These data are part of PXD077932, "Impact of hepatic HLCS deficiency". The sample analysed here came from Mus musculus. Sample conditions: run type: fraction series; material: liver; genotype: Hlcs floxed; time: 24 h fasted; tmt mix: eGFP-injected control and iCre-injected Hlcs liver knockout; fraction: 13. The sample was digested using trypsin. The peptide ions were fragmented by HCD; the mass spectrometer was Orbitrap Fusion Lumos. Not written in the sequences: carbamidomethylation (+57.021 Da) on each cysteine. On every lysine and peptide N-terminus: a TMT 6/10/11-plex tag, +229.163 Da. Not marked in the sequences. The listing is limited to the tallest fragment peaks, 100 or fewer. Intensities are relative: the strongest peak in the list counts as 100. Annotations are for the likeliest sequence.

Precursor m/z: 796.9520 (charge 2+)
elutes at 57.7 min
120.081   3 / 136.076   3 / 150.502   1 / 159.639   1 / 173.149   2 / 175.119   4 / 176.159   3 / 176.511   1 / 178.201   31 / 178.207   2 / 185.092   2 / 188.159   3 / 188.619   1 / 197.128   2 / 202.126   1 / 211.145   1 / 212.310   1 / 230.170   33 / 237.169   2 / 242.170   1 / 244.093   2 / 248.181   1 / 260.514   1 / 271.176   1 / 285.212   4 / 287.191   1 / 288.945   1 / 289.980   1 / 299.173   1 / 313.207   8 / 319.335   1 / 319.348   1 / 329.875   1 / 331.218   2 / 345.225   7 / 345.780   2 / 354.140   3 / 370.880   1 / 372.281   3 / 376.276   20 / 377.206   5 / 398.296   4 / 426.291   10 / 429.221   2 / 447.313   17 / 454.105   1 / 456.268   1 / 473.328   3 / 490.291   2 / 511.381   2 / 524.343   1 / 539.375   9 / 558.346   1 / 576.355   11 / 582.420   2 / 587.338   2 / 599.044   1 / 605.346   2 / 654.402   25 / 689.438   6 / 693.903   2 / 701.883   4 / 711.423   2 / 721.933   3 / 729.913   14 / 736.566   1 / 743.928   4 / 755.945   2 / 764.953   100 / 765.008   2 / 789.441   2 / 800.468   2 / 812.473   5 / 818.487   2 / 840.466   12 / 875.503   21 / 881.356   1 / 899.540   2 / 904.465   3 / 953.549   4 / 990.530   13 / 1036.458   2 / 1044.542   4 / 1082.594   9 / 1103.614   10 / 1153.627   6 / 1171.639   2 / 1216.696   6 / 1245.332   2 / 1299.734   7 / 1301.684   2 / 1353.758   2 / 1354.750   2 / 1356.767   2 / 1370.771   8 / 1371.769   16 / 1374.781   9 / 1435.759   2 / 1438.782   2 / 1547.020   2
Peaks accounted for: 376.276 (y1) | 447.313 (y2) | 576.355 (y3) | 689.438 (y4) | 818.487 (y5) | 875.503 (y6) | 990.530 (y7) | 1103.614 (y8) | 1216.696 (y9) | 377.206 (b1) | 490.291 (b2) | 904.465 (b6) | 558.346 (y3-H2O) | 800.468 (y5-H2O) | 426.291 (b2-CH4SO) | 539.375 (b3-CH4SO) | 654.402 (b4-CH4SO) | 711.423 (b5-CH4SO) | 840.466 (b6-CH4SO) | 953.549 (b7-CH4SO) | 1082.594 (b8-CH4SO) | 1153.627 (b9-CH4SO) | 764.953 (p-CH4SO++) | 230.170 (intact tag)
Plausible peptides: {"M[Oxidation]LLDGEIEAK": "very high"}
Chemical formula: C64[13C]8H123N13[15N]2O22S; Calculated monoisotopic mass: 1591.8897 Da; Mass error: -0.2 ppm; Intensity explained: 58%; Bond coverage: 9 of 9; Protein's organism: Mus musculus